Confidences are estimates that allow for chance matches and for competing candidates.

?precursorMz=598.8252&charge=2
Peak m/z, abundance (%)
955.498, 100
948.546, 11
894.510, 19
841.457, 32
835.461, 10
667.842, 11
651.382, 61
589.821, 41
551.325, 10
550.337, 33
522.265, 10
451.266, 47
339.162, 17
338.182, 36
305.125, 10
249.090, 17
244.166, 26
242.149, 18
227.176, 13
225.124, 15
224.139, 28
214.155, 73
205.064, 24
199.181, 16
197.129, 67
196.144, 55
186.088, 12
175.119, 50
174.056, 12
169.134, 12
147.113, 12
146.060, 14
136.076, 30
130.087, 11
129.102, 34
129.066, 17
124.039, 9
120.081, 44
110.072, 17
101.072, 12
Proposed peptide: QINW[Trp->Kynurenin]TVLYR 90%
Mods: oxidation to kynurenine on W4
Formula: C55H85N15O15
Monoisotopic mass: 1195.6350 Da
Share of listed intensity explained: 54%
Backbone bonds with an ion: 7 of 8
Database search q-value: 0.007
Observed mass: 1195.636 Da
Order not shown by the fragments: Q1-I2
Peak assignments: a1 101.07, imm(Y) 136.08, y1 175.12, a2 214.16, b2-18 224.14, b2-17 225.12, b2 242.15, NW[Trp->Kynurenin] internal 305.13, y2 338.18, y3 451.27, y4 550.34, parent-18^2+ 589.82, y5 651.38, y6 841.46, y7 955.50

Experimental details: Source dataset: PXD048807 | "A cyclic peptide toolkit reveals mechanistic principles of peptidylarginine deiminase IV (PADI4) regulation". Sample organism: Mus musculus. Conditions of this sample: strain: E14 mouse embryonic stem cells; material: cell lysate; genotype: stable expression of human PADI4; extract: cyclic peptide pull-down. Proteins were digested with trypsin. Spectra were acquired by HCD fragmentation; the instrument was Q Exactive.